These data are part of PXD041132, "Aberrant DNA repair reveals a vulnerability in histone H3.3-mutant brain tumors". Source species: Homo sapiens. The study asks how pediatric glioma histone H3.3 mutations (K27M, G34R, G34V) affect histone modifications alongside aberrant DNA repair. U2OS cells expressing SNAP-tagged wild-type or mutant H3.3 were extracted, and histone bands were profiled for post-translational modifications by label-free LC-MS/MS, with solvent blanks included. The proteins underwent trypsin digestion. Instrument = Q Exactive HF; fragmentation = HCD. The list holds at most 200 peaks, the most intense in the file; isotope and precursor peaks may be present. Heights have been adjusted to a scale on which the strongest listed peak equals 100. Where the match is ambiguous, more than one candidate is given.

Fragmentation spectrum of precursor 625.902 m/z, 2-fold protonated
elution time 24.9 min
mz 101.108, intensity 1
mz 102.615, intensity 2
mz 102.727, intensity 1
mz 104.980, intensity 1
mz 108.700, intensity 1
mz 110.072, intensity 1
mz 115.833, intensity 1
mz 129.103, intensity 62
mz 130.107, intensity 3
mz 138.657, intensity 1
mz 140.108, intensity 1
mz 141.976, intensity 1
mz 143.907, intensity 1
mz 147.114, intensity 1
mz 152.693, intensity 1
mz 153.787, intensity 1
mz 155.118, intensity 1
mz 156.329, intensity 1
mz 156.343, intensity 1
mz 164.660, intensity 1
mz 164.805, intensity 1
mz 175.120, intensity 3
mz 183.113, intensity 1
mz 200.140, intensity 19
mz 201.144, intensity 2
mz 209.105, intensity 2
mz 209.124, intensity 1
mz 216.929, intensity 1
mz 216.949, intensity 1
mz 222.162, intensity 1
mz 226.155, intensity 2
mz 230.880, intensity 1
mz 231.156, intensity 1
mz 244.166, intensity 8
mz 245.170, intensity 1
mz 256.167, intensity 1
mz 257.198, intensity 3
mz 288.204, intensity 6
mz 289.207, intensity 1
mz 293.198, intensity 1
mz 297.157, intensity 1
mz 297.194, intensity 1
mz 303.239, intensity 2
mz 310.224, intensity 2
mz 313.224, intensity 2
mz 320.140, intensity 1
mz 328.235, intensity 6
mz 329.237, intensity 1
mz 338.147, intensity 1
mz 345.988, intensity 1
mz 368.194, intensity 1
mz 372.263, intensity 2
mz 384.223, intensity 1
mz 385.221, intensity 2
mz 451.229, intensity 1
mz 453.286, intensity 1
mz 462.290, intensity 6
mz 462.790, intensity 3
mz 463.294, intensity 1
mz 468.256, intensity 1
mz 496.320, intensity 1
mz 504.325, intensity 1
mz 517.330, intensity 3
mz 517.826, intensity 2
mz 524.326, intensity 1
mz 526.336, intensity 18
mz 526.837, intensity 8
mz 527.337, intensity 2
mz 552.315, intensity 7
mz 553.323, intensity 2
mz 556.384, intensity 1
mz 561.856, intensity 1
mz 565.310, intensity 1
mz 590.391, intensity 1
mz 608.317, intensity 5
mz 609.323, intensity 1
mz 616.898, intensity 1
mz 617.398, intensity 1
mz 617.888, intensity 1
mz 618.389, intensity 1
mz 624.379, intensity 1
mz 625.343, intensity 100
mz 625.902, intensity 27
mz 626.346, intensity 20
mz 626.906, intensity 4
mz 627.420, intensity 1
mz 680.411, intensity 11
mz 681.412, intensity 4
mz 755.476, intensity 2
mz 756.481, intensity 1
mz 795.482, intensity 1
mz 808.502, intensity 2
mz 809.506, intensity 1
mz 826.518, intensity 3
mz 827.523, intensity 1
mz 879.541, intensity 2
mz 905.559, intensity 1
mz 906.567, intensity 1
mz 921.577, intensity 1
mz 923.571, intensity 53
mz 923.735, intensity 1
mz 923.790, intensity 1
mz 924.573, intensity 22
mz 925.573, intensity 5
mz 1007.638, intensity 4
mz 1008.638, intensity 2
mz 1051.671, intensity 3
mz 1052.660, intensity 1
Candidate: AKKPAGAAK[+56.0262]KPK
Conf.: fairly confident
Chemical formula: C57H103N17O14
Theoretical neutral mass: 1249.7870 Da
Explained intensity: 60%
Backbone bonds with an ion: 9 of 11
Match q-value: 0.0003
Source protein: Histone H1.4 (H1-4, P10412)
Residues: 128-139
Organism: Homo sapiens
Order not shown by the fragments: G6-A8
Fragment ions: 147.114: y1; 244.166: y2; 372.263: y3; 556.384: y4; 755.476: y7; 826.518: y8; 923.571: y9; 462.290: y9²⁺; 1051.671: y10; 526.336: y10²⁺; 590.391: y11²⁺; 200.140: b2; 328.235: b3; 496.320: b5; 879.541: b9; 1007.638: b10; 504.325: b10²⁺; 129.103: y1-H2O; 226.155: y2-H2O; 183.113: b2-NH3; 310.224: b3-H2O; 616.898: prec-H2O²⁺; 625.902: prec²⁺; 256.167: int(AK[+56.0262]); 257.198: int(KK); 297.157: int(PAGA); 297.194: int(KPA); 313.224: int(K[+56.0262]K); 368.194: int(PAGAA); 384.223: int(GAAK[+56.0262]); 552.315: int(PAGAAK[+56.0262]); 101.108: Imm-K; 130.107: y1-H2O isotope; 201.144: b2 isotope; 245.170: y2 isotope; 329.237: b3 isotope; 462.790: y9²⁺ isotope; 463.294: y9²⁺ 2nd isotope; 526.837: y10²⁺ isotope; 527.337: y10²⁺ 2nd isotope; 553.323: int(PAGAAK[+56.0262]) isotope; 617.398: prec-H2O²⁺ isotope; 756.481: y7 isotope; 827.523: y8 isotope; 924.573: y9 isotope; 925.573: y9 2nd isotope; 1008.638: b10 isotope